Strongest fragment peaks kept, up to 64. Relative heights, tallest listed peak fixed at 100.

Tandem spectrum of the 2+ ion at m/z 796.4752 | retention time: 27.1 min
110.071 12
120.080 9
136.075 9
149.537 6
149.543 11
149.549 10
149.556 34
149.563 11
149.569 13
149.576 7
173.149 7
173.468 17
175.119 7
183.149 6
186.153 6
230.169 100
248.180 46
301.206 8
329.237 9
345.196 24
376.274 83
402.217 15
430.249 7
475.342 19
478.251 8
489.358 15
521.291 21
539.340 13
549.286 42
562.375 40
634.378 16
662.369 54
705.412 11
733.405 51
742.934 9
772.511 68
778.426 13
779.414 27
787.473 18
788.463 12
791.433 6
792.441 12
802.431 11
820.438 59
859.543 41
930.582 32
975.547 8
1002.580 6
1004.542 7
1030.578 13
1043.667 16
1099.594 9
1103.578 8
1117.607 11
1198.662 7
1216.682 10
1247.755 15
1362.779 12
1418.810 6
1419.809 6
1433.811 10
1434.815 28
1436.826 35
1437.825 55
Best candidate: [+229.1629]-DGFLASPISVK[+229.1629]
Match confidence: confident
Cleavages seen: 9 of 10
Source protein: Maintenance of ploidy protein mob2 (CTHT_0052780, G0SDS1)
Protein positions: 36-46
Organism: Chaetomium thermophilum
Measured neutral mass: 1590.936 Da
Order taken from the database: P7-I8
Assigned peaks: 120.080 [Imm-F] | 230.169 [tag ion] | 345.196 [b1] | 376.274 [y1] | 402.217 [b2] | 475.342 [y2] | 521.291 [a3] | 549.286 [b3] | 562.375 [y3] | 634.378 [a4] | 662.369 [b4] | 705.412 [a5] | 733.405 [b5] | 772.511 [y5] | 787.473 [prec-H2O^2+] | 792.441 [a6] | 802.431 [b6-H2O] | 820.438 [b6] | 859.543 [y6] | 930.582 [y7] | 1002.580 [a8] | 1030.578 [b8] | 1043.667 [y8] | 1099.594 [b9-H2O] | 1117.607 [b9] | 1198.662 [b10-H2O] | 1216.682 [b10] | 1247.755 [y10]

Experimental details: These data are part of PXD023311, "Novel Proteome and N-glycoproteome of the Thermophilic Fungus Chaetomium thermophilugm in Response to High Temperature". The biological material was derived from Thermochaetoides thermophila. The sample: strain: CGMCC 3.17990; material: mycelium; medium: CCM medium; time: 3 days growth; temperature: 30, 50 and 55 °C mixed in one TMT set; fraction: 14. Enzyme used for proteolysis: trypsin. MS instrument: Q Exactive Plus | fragmentation: HCD.